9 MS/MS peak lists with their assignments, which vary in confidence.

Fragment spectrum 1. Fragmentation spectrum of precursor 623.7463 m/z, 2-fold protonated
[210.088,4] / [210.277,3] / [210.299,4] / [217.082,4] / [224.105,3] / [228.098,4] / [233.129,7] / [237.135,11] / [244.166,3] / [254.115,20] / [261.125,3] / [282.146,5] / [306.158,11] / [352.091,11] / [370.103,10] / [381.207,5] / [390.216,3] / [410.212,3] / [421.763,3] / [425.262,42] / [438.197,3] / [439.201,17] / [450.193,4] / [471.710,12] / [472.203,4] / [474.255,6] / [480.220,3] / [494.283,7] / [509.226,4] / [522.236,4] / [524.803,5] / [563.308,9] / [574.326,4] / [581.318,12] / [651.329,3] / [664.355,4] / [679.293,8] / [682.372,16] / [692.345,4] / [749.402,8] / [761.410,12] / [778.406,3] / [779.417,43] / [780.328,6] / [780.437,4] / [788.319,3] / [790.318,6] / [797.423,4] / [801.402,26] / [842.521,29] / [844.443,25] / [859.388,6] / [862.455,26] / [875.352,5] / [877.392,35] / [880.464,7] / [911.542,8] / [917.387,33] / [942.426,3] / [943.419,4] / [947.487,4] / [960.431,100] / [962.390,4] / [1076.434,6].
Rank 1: S(+79.97)TTPTSS(+79.97)PFR(+6.02)
P(correct): 0.75
Lower-ranked matches: ST(+79.97)TPTSS(+79.97)PFR(+6.02) (0.15); STT(+79.97)PTSS(+79.97)PFR(+6.02) (0.05)
These differ only in where the modification sits.
Organism: Homo sapiens
Annotation (top candidate): 352.091 b3-18, 370.103 b3, 390.216 y7-98^2+, 425.262 y3, 439.201 y7^2+, 494.283 y4-98, 581.318 y5-98, 679.293 y5, 779.417 y7-98, 859.388 y7-18, 877.392 y7, 880.464 y8-98, 960.431 y8-18

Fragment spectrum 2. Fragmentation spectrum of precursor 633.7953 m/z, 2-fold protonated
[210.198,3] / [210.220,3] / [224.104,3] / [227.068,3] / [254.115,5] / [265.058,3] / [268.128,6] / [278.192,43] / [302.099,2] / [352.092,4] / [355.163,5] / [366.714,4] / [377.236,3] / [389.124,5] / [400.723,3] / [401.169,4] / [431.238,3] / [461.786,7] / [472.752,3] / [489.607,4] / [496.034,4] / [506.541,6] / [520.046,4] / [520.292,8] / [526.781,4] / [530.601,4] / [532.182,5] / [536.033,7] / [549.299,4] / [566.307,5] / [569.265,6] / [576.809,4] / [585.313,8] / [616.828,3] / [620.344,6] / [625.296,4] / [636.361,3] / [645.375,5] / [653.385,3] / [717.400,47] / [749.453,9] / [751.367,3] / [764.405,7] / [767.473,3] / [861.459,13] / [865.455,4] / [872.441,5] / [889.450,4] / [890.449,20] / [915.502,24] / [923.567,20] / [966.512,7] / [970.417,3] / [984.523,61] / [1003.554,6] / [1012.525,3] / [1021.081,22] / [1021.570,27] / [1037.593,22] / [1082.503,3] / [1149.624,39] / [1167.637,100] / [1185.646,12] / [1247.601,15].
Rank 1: SPS(+79.97)PTPTPGPSR(+6.02)
P(correct): 0.45
Lower-ranked matches: S(+79.97)PSPTPTPGPSR(+6.02) (0.05)
These differ only in where the modification sits.
Annotation (top candidate): 254.115 b3-98, 352.092 b3, 400.723 y8-18^2+, 532.182 b5-18, 620.344 y6, 717.400 y7, 915.502 y9, 984.523 y10-98, 1082.503 y10

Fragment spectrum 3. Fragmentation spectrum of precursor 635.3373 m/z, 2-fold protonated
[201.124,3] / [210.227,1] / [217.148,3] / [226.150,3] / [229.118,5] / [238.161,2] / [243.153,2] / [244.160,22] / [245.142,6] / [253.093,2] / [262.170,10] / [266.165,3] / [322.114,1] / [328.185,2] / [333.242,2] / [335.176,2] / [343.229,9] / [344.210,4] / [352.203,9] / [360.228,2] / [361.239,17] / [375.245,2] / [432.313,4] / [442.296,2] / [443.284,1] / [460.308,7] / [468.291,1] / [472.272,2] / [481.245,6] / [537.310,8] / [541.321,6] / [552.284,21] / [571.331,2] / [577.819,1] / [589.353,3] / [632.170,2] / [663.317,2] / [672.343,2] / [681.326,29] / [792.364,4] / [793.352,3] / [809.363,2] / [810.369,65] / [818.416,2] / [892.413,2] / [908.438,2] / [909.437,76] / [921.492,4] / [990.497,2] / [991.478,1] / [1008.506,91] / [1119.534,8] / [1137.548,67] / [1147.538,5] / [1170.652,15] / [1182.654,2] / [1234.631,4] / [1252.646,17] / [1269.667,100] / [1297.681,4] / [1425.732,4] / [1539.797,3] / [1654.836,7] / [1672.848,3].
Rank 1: K(+4.03)EVVEEAENGR(+6.02)
P(correct): 0.99
Lower-ranked matches: n/a
Precursor mass error: -0.4 ppm | Intensity explained: 83% | Cleavages seen: 9 of 10 | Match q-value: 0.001 | Organism: Homo sapiens
Annotation: 201.124 internal-EV-28, 229.118 internal-EV, 238.161 y2, 244.160 b2-18, 245.142 b2-17, 262.170 b2, 328.185 internal-EVV, 333.242 a3, 335.176 y3-17, 343.229 b3-18, 344.210 b3-17, 352.203 y3, 361.239 b3, 432.313 a4, 442.296 b4-18, 443.284 b4-17, 460.308 b4, 481.245 y4, 552.284 y5, 589.353 b5, 663.317 y6-18, 681.326 y6, 792.364 y7-18, 810.369 y7, 892.413 y8-17, 909.437 y8, 990.497 y9-18, 991.478 y9-17, 1008.506 y9, 1119.534 y10-18, 1137.548 y10, 1269.667 parent

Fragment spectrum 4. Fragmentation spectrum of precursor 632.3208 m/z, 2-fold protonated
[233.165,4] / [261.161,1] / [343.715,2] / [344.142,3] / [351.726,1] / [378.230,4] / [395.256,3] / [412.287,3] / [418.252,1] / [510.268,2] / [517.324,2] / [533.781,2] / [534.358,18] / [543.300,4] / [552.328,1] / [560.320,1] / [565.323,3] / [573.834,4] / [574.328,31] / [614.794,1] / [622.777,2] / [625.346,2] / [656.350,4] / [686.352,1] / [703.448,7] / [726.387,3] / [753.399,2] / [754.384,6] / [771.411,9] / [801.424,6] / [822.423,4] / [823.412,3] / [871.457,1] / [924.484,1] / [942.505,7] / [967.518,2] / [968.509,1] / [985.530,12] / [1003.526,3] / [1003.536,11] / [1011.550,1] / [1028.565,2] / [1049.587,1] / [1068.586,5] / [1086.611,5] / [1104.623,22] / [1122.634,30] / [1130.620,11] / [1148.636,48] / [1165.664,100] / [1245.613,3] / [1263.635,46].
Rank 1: FISDR(+6.02)ES(+79.97)R(+6.02)R(+6.02)
P(correct): 0.90
Lower-ranked matches: n/a
Precursor mass error: +0.3 ppm | Intensity explained: 21% | Cleavages seen: 4 of 8 | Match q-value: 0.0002 | Organism: Homo sapiens
Annotation: 233.165 a2, 261.161 b2, 412.287 y3-98, 510.268 y3, 625.346 b5, 703.448 y5-98, 726.387 a6, 754.384 b6, 801.424 y5, 823.412 b7-98, 985.530 b8-98, 1263.635 parent

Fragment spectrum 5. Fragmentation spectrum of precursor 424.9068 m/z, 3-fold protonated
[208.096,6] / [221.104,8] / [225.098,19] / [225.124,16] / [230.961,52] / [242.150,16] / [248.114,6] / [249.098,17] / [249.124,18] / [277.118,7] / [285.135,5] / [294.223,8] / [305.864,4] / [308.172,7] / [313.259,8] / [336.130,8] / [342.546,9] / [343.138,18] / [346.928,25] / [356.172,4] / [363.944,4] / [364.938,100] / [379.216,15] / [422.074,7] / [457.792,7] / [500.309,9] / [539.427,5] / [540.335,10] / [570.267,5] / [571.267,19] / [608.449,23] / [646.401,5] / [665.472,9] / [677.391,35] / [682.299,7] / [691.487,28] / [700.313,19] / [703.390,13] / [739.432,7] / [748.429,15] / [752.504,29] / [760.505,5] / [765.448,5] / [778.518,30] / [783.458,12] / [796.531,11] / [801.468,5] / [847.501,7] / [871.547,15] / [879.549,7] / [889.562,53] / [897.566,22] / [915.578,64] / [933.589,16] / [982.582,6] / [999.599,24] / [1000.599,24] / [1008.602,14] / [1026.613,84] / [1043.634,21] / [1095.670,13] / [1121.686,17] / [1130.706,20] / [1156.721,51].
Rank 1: LQHSTS(+79.97)ILR(+6.02)K(+4.03)
P(correct): 0.25
Lower-ranked matches: LQHS(+79.97)TSILR(+6.02)K(+4.03) (0.10)
These differ only in where the modification sits.
Annotation (top candidate): 225.124 b2-17, 242.150 b2, 313.259 y2, 379.216 b3, 539.427 y4, 608.449 y5-98, 796.531 y7-98, 933.589 y8-98

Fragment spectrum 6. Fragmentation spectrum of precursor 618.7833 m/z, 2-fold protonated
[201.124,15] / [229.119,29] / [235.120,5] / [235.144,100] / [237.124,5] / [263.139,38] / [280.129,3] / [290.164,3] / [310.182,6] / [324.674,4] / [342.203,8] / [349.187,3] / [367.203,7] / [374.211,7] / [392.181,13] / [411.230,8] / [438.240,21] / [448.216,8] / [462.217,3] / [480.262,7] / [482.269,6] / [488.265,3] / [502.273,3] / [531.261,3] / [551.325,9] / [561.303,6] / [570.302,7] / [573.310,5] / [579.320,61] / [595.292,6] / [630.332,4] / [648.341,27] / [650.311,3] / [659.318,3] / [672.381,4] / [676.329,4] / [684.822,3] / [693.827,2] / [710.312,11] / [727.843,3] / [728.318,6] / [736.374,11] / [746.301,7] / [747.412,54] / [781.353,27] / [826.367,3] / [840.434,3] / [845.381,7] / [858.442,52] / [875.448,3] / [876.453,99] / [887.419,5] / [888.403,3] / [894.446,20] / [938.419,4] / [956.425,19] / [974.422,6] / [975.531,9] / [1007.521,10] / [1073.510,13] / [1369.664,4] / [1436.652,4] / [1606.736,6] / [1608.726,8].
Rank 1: YVEVS(+79.97)PATER(+6.02)
P(correct): 0.99
Lower-ranked matches: n/a
Precursor mass error: -0.8 ppm | Intensity explained: 64% | Cleavages seen: 7 of 9 | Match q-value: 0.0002 | Organism: Homo sapiens
Annotation: 201.124 internal-VE-28, 229.119 internal-VE, 235.144 a2, 263.139 b2, 290.164 y5^2+, 310.182 y2, 324.674 y6-98^2+, 374.211 y7-98^2+, 392.181 b3, 411.230 y3, 482.269 y4, 488.265 y9-98^2+, 561.303 y5-18, 579.320 y5, 648.341 y6-98, 728.318 y6-18, 747.412 y7-98, 845.381 y7, 876.453 y8-98, 956.425 y8-18, 974.422 y8, 975.531 y9-98, 1073.510 y9

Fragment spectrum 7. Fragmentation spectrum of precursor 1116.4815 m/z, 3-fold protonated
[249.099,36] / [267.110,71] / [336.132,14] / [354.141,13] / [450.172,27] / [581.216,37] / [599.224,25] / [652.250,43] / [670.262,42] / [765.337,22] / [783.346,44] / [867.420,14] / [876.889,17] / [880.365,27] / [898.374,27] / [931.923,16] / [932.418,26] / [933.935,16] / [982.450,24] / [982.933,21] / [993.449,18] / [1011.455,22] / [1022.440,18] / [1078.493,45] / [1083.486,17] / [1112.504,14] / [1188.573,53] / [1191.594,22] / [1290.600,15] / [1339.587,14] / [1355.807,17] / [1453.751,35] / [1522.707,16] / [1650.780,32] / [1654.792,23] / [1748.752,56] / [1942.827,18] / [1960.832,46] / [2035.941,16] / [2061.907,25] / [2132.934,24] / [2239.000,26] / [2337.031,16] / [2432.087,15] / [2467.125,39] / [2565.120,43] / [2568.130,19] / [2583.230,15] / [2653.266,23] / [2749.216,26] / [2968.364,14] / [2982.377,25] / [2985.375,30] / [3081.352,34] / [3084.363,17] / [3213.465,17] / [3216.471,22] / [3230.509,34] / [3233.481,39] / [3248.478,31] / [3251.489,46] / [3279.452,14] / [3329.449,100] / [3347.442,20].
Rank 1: EHSNMAIDLTSSTPN(+0.98)GQHAS(+79.97)PSHMTSTNSVK
P(correct): 0.90
Lower-ranked matches: n/a
Precursor mass error: -0.1 ppm | Intensity explained: 59% | Cleavages seen: 13 of 30 | Organism: Homo sapiens
Annotation: 249.099 b2-18, 267.110 b2, 336.132 b3-18, 354.141 b3, 450.172 b4-18, 581.216 b5-18, 599.224 b5, 652.250 b6-18, 670.262 b6, 765.337 b7-18, 783.346 b7, 867.420 y8, 880.365 b8-18, 898.374 b8, 931.923 y18-98^2+, 932.418 y18-98^2+ iso1, 982.450 y19-98^2+, 993.449 b9-18, 1011.455 b9, 1022.440 y19-18^2+, 1112.504 b10, 1188.573 y11, 1290.600 y25-98^2+, 1339.587 y25^2+, 1650.780 y16-98, 1748.752 y16, 1942.827 y18-18, 1960.832 y18, 2061.907 y19, 2239.000 y22-98, 2432.087 y23-18, 2467.125 y24-98, 2565.120 y24, 2749.216 y26, 3081.352 y29, 3347.442 parent

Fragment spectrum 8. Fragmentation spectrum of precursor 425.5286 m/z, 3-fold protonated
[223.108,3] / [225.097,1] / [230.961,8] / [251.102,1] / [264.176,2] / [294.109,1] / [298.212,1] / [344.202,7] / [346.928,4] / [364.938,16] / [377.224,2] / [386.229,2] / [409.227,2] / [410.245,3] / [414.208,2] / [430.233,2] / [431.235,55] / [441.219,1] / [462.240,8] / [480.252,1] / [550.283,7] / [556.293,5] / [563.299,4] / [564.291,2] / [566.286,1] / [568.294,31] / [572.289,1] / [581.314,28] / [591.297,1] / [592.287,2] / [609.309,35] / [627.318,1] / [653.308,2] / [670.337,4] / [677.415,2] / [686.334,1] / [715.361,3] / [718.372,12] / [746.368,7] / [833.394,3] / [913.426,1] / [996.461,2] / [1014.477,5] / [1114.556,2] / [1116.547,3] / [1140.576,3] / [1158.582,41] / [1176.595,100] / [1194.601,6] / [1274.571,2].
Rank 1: R(+6.02)TES(+79.97)FHSYR(+6.02)
P(correct): 0.95
Lower-ranked matches: n/a
Precursor mass error: -0.3 ppm | Intensity explained: 38% | Cleavages seen: 5 of 8 | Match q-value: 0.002 | Organism: Homo sapiens
Annotation: 264.176 b2, 344.202 y2, 414.208 y3-17, 431.235 y3, 462.240 b4-98, 550.283 y4-18, 568.294 y4, 609.309 b5-98, 715.361 y5, 746.368 b6-98, 833.394 b7-98, 913.426 y7-98, 996.461 b8-98, 1014.477 y8-98, 1274.571 parent

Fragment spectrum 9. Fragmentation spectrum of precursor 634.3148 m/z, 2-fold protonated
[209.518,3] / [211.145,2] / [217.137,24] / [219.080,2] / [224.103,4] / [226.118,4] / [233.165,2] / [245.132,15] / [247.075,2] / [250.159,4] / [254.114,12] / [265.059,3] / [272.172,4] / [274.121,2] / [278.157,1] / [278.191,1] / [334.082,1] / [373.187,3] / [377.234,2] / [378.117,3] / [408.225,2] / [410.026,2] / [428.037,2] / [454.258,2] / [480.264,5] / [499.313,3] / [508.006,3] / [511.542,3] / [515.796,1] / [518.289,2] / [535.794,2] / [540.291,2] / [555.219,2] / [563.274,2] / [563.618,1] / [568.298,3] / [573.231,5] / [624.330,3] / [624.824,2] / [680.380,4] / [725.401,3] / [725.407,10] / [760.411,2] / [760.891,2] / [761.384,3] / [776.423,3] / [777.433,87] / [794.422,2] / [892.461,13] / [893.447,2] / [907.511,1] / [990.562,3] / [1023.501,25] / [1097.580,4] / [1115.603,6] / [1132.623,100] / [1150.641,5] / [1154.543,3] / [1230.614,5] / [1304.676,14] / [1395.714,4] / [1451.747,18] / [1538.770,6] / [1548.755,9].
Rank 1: LMMDPLSGQNR(+6.02)
P(correct): 0.99
Lower-ranked matches: n/a
Precursor mass error: -0.4 ppm | Intensity explained: 38% | Cleavages seen: 6 of 10 | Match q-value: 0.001 | Organism: Homo sapiens
Annotation: 217.137 a2, 245.132 b2, 278.157 y2-17, 378.117 internal-MMD, 480.264 y4, 680.380 y6, 760.411 y7-17, 777.433 y7, 892.461 y8, 1023.501 y9, 1154.543 y10

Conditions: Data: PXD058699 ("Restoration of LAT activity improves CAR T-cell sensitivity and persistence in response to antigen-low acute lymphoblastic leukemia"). The sample material stems from Homo sapiens. Proteins were subjected to digestion with trypsin. Instrument: Q Exactive HF-X. Fragments with a clear isotope pattern were recalculated as singly charged ions.